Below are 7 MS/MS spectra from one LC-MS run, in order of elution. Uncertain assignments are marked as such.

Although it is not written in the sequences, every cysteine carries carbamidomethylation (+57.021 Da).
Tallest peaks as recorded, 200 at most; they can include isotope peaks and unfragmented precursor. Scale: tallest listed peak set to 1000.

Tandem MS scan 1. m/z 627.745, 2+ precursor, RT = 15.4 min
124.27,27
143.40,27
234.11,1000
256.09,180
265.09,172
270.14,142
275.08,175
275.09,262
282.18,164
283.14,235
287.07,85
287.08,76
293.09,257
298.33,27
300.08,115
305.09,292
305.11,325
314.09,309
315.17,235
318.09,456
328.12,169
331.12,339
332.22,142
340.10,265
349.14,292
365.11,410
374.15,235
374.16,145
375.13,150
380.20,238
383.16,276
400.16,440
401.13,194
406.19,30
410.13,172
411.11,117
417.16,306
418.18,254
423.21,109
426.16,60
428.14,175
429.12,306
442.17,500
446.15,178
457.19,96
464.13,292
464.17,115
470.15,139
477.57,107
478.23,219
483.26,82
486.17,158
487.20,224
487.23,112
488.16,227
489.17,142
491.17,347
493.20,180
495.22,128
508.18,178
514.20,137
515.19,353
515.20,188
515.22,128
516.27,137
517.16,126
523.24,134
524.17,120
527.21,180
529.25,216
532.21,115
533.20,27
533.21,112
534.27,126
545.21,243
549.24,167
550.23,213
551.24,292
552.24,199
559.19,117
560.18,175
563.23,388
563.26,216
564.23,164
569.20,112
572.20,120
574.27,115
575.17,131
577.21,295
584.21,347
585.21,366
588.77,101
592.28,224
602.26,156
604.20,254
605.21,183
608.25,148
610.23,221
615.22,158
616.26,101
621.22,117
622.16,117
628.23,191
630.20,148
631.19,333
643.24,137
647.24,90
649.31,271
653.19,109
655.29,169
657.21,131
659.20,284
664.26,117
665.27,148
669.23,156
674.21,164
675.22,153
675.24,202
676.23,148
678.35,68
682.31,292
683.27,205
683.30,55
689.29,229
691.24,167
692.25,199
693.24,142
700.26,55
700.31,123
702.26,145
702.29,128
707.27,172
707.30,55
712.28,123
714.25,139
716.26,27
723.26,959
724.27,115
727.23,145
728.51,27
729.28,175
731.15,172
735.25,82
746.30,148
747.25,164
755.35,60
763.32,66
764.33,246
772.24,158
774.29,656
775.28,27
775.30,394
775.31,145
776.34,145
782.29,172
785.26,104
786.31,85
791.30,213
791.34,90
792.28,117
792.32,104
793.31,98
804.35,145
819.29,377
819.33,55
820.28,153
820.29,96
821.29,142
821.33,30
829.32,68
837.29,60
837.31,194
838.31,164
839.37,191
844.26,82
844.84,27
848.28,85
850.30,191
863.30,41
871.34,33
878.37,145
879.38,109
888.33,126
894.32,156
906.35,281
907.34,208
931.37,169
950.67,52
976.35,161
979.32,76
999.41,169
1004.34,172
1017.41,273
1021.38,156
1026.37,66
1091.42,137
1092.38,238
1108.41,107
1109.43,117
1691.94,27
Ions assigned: 234.11 y2, 287.08 b3-18, 300.08 DDS-18 internal, 305.09 b3, 318.09 DDS internal, 331.12 y3-18, 349.14 y3, 374.15 NCV internal, 375.13 CVD internal, 400.16 b4-18, 417.16 VDDS internal, 418.18 b4, 446.15 y4-18, 464.17 y4, 514.20 b5-18, 515.19 b5-17, 532.21 b5, 545.21 y5-18, 563.23 y5, 564.23 y5+i, 675.22 b6-17, 692.25 b6, 723.26 y6, 724.27 y6+i, 774.29 b7-17, 775.30 b7-17+i, 819.29 y7-18, 820.28 y7-17, 820.29 y7-18+i, 837.31 y7, 838.31 y7+i, 888.33 b8-18, 906.35 b8, 1004.34 b9-17, 1021.38 b9, 1108.41 b10, 1109.43 b10+i
Peptide matches:
1. GCSLNCVDDSQ (high)
Modified residues: only the fixed ones
Protein: Prostate stem cell antigen (PSCA, O43653)
Residues whose order the peaks leave open: G1-S3

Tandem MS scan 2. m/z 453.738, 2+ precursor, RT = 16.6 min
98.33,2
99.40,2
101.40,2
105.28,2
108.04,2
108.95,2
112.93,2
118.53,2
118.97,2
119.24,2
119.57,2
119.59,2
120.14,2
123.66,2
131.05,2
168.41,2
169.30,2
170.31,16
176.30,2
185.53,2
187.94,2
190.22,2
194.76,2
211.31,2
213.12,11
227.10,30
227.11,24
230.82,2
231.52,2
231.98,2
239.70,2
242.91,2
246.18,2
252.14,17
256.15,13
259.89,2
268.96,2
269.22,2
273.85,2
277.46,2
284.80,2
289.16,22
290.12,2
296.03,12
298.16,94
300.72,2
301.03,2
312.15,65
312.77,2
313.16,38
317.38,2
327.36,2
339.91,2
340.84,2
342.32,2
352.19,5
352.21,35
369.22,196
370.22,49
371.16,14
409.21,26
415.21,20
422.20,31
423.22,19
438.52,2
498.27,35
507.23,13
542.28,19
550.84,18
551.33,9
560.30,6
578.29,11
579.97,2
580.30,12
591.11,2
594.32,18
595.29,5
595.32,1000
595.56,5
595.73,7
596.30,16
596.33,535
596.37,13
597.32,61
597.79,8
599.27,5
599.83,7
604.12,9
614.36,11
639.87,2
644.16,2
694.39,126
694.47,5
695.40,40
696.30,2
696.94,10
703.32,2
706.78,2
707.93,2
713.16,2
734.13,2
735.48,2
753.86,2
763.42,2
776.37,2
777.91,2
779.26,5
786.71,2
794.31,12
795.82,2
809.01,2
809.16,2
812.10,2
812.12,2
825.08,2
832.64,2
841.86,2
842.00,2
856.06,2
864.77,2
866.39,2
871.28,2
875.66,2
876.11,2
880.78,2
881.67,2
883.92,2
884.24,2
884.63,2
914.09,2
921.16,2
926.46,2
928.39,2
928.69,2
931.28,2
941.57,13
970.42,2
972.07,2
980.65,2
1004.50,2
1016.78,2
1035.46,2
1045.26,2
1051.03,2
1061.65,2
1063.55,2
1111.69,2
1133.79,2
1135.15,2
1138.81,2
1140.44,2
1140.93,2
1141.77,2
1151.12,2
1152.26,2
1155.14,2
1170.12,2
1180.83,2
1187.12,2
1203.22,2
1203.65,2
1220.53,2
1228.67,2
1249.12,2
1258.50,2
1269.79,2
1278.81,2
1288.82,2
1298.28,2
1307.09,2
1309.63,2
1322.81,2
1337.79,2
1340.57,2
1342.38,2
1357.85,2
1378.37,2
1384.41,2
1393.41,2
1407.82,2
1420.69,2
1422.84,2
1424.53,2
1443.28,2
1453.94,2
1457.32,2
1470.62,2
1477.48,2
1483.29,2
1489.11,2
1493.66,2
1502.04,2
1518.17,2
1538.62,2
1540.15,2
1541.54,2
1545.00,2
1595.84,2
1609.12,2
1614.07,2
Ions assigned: 227.10 PE internal, 289.16 y5-18^2, 298.16 y5^2, 312.15 b3, 352.19 y3-17, 369.22 y3, 370.22 y3+i, 409.21 b4, 498.27 y4, 578.29 y5-17, 595.32 y5, 694.39 y6, 695.40 y6+i
Peptide matches:
1. DPVPEPPR (high)
Modified residues: none
Protein: Mucin-5AC (MUC5AC, P98088)
Residues whose order the peaks leave open: D1-P2, P6-R8

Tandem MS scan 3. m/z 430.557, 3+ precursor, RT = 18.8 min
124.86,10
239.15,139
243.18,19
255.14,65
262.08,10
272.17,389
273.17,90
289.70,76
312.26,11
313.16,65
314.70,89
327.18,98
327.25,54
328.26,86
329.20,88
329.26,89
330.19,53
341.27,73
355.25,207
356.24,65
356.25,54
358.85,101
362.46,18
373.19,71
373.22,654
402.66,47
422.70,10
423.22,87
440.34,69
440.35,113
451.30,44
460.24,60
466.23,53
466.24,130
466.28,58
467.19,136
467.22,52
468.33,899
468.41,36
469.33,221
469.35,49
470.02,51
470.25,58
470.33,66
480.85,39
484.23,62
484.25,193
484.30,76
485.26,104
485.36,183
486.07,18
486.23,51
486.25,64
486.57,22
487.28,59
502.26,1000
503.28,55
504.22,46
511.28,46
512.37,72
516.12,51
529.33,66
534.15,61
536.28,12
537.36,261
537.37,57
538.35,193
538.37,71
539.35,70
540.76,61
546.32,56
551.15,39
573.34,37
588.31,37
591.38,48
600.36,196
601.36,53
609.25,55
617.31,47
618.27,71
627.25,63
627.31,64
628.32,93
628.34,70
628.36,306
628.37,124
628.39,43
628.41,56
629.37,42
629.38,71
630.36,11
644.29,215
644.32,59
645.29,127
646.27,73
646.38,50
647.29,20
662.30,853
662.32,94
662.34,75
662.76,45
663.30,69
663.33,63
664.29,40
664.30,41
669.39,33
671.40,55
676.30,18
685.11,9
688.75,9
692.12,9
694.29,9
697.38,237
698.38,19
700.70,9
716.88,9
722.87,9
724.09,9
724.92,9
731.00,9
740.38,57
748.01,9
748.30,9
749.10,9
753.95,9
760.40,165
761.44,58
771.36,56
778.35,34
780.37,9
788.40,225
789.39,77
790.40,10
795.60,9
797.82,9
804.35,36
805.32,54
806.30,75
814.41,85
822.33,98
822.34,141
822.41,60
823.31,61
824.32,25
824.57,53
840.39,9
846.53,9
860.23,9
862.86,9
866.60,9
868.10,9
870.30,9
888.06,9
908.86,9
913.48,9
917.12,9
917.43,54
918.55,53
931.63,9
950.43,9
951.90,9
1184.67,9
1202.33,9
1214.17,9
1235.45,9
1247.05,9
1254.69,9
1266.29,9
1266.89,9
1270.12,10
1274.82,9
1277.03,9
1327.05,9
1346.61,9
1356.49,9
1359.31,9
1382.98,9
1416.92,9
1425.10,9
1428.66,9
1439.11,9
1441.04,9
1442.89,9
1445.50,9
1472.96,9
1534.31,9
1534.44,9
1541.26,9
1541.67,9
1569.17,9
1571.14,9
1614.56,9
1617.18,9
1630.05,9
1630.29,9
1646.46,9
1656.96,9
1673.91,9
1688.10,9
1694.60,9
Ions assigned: 239.15 b2-17, 255.14 y2-17, 272.17 y2, 327.25 a3, 355.25 b3, 356.25 b3+i, 373.22 y3, 402.66 y6-18^2, 451.30 b4-17, 468.33 b4, 469.33 b4+i, 484.25 y4-18, 502.26 y4, 600.36 a5, 601.36 a5+i, 628.36 b5, 644.29 y5-18, 645.29 y5-18+i, 662.30 y5, 760.40 a6, 771.36 b6-17, 788.40 b6, 822.33 y6, 917.43 b7
Peptide matches:
1. VRVLCCETPR (high)
Modified residues: only the fixed ones
Protein: Mucin-5AC (MUC5AC, P98088)
Residues whose order the peaks leave open: V1-V3, P9-R10

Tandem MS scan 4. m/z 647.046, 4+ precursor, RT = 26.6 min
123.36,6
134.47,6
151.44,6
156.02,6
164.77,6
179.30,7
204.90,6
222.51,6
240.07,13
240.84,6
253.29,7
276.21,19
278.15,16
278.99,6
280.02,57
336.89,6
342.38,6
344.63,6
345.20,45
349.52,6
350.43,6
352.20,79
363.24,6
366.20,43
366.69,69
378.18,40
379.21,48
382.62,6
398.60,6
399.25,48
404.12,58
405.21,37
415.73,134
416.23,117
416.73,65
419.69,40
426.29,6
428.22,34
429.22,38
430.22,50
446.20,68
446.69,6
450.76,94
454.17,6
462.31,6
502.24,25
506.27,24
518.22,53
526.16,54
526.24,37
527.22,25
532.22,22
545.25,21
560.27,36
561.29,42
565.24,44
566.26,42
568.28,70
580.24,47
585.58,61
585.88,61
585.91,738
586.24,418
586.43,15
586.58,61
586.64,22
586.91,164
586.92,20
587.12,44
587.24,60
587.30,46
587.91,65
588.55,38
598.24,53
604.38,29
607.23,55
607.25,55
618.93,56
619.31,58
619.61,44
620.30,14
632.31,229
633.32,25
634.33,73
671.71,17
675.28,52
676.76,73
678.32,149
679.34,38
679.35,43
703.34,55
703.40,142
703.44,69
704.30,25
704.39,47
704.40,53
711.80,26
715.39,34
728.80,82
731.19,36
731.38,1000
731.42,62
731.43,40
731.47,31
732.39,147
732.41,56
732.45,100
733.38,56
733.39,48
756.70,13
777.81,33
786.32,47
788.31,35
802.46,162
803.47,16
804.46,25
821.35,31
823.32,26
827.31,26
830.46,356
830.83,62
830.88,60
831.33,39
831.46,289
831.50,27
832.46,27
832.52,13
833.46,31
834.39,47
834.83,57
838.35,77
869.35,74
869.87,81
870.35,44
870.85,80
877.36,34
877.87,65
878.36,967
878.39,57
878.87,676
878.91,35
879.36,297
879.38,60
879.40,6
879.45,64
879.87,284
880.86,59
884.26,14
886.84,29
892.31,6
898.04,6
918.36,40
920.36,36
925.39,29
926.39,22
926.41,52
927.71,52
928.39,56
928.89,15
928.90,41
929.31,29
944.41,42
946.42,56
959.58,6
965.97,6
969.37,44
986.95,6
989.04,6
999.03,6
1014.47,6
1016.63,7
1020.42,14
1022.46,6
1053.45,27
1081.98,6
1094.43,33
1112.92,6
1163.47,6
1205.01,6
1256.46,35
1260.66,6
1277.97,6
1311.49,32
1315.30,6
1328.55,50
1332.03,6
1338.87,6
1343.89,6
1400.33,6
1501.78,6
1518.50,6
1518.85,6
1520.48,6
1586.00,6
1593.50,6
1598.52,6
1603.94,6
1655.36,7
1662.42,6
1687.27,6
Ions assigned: 366.20 b7^2, 379.21 a3, 405.21 y3, 415.73 b8^2, 416.23 b8^2+i, 416.73 b8^2+2i, 518.22 y8-18^2, 527.22 y8^2, 532.22 KN(+0.98)CQ internal, 565.24 y4, 585.91 y14^3, 586.24 y14^3+i, 586.58 y14^3+2i, 598.24 y9-18^2, 607.23 y9^2, 618.93 y15^3, 632.31 b6, 678.32 y5, 728.80 y11^2, 731.38 b7, 777.81 y12-17^2, 786.32 y12^2, 802.46 a8, 803.47 a8+i, 830.46 b8, 830.88 b15^2, 838.35 y6, 869.35 y14-18^2, 878.36 y14^2, 878.87 y14^2+i, 925.39 y7, 926.39 y7+i, 1053.45 y8, 1081.98 b19-18^2, 1311.49 y10-17
Peptide matches:
1. SYRPGAVVPSDKN(+0.98)CQSCLCTER (fairly high)
2. SYRPGAVVPSDKNCQ(+0.98)SCLCTER (very low)
Localization is not certain.
Modified residues: deamidation on N13
Protein: Mucin-5AC (MUC5AC, P98088)
Residues whose order the peaks leave open: S1-A6, P9-S10, K12-N13, T20-R22

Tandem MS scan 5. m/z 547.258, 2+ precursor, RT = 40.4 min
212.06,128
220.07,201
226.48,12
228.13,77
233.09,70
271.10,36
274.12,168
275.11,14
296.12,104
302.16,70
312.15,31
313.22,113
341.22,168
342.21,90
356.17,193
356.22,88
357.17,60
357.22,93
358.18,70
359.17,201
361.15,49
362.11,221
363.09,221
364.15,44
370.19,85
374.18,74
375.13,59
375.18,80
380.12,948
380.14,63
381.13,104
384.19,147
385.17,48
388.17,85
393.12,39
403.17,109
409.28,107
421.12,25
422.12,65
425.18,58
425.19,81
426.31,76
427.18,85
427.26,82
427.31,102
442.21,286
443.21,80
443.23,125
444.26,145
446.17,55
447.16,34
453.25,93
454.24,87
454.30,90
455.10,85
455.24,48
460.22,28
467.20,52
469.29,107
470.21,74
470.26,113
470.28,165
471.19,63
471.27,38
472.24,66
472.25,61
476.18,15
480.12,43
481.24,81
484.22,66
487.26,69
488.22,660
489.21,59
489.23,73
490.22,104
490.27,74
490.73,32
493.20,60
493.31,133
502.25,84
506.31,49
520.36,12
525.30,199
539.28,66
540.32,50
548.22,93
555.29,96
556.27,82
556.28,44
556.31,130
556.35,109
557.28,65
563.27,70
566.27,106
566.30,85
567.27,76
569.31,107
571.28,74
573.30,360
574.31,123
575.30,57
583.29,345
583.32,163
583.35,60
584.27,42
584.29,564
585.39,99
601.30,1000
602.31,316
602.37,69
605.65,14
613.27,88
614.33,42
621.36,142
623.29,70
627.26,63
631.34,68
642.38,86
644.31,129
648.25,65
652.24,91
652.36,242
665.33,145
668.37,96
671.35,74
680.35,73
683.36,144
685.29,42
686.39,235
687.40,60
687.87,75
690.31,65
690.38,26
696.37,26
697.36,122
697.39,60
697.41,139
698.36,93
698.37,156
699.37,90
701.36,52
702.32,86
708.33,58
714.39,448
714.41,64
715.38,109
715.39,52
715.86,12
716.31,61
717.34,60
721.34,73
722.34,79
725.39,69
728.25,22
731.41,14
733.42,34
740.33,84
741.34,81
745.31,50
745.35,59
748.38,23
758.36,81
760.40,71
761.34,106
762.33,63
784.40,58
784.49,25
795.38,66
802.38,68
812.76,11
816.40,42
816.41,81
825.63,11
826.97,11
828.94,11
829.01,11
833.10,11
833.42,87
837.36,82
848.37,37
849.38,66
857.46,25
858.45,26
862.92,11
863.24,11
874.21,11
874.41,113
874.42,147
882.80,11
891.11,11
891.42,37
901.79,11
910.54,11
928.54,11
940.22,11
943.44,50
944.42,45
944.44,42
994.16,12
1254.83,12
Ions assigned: 233.09 a2, 341.22 LNL internal, 356.17 b3-18, 357.17 b3-18+i, 359.17 MLN internal, 362.11 y3-18, 363.09 y3-17, 374.18 b3, 380.12 y3, 381.13 y3+i, 460.22 a4, 470.21 b4-18, 471.19 b4-17, 488.22 b4, 493.20 y4, 573.30 a5, 574.31 a5+i, 583.29 b5-18, 601.30 b5, 602.31 b5+i, 686.39 a6, 687.40 a6+i, 696.37 b6-18, 697.36 b6-17, 698.36 b6-17+i, 702.32 y6-18, 714.39 b6, 715.39 b6+i, 816.40 y7-17, 833.42 y7, 874.42 b7, 943.44 b8-18, 944.42 b8-17, 944.44 b8-18+i
Peptide matches:
1. EMLNLLCSN (high)
Modified residues: only the fixed ones
Protein: Gastric triacylglycerol lipase (LIPF, P07098)
Residues whose order the peaks leave open: E1-M2, S8-N9

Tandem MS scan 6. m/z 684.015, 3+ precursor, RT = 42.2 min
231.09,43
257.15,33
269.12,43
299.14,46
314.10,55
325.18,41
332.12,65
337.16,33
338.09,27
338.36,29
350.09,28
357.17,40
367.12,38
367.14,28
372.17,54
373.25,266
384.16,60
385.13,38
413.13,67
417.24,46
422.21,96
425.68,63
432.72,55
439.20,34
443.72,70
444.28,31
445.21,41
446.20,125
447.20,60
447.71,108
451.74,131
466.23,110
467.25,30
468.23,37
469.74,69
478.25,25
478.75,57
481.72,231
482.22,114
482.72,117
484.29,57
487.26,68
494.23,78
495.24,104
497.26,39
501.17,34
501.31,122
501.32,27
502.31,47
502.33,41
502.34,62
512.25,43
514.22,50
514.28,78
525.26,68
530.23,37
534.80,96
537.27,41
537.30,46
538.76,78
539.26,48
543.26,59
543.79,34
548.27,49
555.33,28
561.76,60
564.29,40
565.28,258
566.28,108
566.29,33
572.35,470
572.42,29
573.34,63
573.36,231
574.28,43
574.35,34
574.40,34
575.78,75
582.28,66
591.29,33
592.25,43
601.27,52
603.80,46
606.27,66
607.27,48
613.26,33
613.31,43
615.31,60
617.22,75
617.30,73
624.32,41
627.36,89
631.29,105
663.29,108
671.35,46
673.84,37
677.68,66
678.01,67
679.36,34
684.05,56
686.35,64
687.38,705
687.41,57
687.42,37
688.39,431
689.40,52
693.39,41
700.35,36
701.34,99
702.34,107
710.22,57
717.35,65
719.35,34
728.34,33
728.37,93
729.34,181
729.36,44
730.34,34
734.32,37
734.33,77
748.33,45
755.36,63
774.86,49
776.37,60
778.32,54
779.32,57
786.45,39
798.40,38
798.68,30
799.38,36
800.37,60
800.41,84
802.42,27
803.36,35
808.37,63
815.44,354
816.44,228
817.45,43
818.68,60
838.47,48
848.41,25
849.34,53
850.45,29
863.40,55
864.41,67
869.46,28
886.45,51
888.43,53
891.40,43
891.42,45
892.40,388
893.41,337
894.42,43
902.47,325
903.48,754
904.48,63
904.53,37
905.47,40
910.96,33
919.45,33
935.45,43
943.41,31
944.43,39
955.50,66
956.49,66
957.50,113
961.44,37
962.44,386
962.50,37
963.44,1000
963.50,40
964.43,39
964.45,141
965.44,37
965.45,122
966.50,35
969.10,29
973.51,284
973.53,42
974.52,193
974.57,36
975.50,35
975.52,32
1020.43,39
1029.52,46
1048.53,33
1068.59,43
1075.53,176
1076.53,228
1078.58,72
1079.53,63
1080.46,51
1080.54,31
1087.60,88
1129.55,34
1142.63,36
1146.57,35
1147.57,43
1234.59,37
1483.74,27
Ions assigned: none
Peptide matches: unknown

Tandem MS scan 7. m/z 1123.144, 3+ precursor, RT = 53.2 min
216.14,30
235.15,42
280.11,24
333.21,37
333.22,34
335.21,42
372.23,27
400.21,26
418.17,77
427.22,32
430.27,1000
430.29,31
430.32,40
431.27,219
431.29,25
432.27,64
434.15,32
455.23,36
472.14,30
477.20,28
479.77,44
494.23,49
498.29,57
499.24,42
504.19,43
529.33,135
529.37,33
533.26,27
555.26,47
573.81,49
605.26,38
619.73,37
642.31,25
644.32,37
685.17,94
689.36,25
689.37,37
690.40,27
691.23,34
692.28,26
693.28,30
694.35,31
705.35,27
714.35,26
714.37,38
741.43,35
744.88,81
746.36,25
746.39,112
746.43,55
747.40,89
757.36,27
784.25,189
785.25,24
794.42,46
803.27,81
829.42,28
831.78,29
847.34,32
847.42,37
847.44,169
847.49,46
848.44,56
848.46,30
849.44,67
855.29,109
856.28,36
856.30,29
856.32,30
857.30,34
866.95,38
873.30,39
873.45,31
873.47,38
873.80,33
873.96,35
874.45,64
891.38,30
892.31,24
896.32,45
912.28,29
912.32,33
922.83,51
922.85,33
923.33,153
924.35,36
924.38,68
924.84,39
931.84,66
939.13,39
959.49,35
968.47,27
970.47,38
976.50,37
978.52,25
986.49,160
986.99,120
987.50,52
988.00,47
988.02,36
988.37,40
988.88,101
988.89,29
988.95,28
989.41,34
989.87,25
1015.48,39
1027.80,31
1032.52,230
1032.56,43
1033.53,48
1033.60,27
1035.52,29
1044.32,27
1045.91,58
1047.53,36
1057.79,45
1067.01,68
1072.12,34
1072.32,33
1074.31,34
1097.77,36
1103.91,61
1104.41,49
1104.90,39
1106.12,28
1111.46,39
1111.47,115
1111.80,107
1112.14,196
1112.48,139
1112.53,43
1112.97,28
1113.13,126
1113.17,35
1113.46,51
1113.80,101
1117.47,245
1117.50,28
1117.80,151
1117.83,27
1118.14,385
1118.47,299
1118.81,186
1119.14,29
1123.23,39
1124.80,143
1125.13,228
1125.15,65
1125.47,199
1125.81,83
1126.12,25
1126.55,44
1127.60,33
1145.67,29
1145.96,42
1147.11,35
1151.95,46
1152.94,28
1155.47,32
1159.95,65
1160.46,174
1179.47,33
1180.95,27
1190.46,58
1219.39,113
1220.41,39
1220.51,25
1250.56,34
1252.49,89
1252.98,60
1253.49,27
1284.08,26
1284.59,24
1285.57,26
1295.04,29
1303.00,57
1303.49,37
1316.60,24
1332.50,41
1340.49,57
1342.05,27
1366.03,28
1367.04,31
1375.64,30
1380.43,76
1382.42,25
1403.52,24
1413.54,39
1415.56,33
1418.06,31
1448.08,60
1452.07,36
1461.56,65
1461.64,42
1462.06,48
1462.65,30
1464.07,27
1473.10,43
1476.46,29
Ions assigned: 216.14 y2-18, 333.22 y3, 418.17 TGCV internal, 430.27 y4, 431.27 y4+i, 432.27 y4+2i, 529.33 y5, 689.37 y6, 744.88 y14^2, 746.39 y7, 747.40 y7+i, 794.42 y15^2, 829.42 y8-18, 847.44 y8, 848.44 y8+i, 873.45 y17^2, 986.49 y19^2, 986.99 y19^2+i, 987.50 y19^2+2i, 988.00 y19^2+3i, 1015.48 y10-17, 1032.52 y10, 1117.47 precursor-17^3, 1117.80 precursor-17^3+i, 1118.14 precursor-17^3+2i, 1118.47 precursor-17^3+3i, 1127.60 y11-18, 1252.49 b22-17^2, 1284.08 y24^2, 1303.00 b23-17^2, 1303.49 b23-17^2+i, 1375.64 y13
Peptide matches:
1. CEDHCVAGCFCPEGTVLDDIGQTGCVPVSK (fairly high)
Modified residues: only the fixed ones
Protein: Mucin-5AC (MUC5AC, P98088)
Residues whose order the peaks leave open: C1-V6, A7-C11, P12-E13, G14-T15, D18-I20, G21-Q22, V28-K30

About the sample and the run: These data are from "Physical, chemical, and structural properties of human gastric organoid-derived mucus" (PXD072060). The study's record names Homo sapiens and Sus scrofa domesticus. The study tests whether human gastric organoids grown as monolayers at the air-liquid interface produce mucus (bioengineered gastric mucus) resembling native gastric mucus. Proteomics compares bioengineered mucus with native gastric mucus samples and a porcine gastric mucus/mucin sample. Proteins were digested with trypsin. The measurements were made on Bruker Daltonics timsTOF series.